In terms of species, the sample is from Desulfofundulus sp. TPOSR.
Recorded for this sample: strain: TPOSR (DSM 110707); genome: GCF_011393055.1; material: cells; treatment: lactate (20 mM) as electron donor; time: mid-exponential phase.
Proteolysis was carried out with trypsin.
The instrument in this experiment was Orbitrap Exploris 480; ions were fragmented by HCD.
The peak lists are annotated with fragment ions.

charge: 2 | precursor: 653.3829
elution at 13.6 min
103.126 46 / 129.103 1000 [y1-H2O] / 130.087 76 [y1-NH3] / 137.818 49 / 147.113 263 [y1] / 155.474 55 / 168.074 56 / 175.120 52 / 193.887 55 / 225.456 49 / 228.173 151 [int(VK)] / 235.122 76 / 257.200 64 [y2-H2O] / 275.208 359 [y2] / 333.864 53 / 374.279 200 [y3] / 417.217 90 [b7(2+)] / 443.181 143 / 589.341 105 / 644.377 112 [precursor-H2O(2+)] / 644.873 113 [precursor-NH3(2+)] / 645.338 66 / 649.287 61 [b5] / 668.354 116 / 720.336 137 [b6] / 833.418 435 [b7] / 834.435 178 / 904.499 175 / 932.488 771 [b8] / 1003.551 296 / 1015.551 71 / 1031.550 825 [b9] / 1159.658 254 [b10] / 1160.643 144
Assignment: FRSEEALVVKK
P(correct): 99%
Modified residues: none | Molecular formula: C59H100N16O17 | Calculated mass: 1304.7452 Da | Error: +4.6 ppm | Cleavages seen: 6 of 10 | Residues whose order the peaks leave open: F1-E5